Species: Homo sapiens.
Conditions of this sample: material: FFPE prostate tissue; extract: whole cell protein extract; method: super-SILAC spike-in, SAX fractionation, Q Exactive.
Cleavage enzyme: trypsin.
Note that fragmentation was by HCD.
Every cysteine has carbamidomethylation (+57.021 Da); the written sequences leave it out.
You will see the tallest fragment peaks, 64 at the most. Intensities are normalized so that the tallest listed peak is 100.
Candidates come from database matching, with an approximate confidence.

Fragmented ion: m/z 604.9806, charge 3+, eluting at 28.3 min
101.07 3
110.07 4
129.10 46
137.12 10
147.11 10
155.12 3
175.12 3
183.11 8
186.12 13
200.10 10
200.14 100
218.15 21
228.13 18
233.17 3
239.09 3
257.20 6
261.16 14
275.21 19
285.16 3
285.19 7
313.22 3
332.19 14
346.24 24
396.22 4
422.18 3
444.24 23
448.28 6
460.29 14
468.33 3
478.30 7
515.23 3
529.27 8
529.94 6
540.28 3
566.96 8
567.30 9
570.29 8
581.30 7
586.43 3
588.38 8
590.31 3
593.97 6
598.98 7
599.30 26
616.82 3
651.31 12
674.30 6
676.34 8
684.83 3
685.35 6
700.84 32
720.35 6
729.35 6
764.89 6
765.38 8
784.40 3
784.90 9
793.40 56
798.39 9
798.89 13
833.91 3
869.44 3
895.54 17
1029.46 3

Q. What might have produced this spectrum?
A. NLGKVGSKCCKHPEAK, 0.99

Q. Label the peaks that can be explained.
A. 110.07 [H immonium], 129.10 [y1-H2O], 147.11 [y1], 186.12 [internal GK], 200.14 [a2], 218.15 [y2], 228.13 [b2], 285.16 [b3], 285.19 [internal GKV], 396.22 [b4-NH3], 444.24 [y4], 515.23 [y8^2+], 529.27 [y14^3+], 566.96 [y15^3+], 567.30 [y15^3+ M+1], 581.30 [y5], 598.98 [precursor-H2O^3+], 599.30 [precursor-NH3^3+], 616.82 [b11^2+], 651.31 [y11^2+], 676.34 [b12-H2O^2+], 685.35 [b12^2+], 700.84 [y12^2+], 764.89 [y13^2+], 784.40 [y14-H2O^2+], 793.40 [y14^2+], 798.39 [b14^2+], 798.89 [b14^2+ M+1], 833.91 [b15^2+], 869.44 [y7], 1029.46 [y8]